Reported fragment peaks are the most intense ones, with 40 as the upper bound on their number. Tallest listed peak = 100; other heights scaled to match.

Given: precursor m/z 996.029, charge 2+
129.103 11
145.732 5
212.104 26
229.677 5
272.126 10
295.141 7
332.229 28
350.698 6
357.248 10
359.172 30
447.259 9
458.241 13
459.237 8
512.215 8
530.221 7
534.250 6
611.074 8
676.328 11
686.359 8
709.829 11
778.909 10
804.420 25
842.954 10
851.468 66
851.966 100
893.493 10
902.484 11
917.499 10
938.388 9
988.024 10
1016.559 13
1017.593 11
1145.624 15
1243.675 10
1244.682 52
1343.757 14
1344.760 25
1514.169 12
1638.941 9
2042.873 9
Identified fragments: 851.966 is y15(2+) iso1 | 851.468 is y15(2+) | 1244.682 is y11 | 359.172 is int PNF | 332.229 is y3 | 212.104 is int PN | 804.420 is y7 | 1145.624 is y10 | 1343.757 is y12 | 458.241 is int PNFV | 1016.559 is y9 | 676.328 is y6 | 129.103 is y1-18 | 917.499 is y8 | 272.126 is b3-18 | 842.954 is y15-17(2+) | 447.259 is y4
Matches:
  TSTPNFVVEVIKNDDGKK (0.99)
Mods: none | Formula: C87H143N23O30 | Calculated monoisotopic mass: 1990.0371 Da | Species: Homo sapiens

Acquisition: Organism of origin: Homo sapiens. Fragmentation = HCD.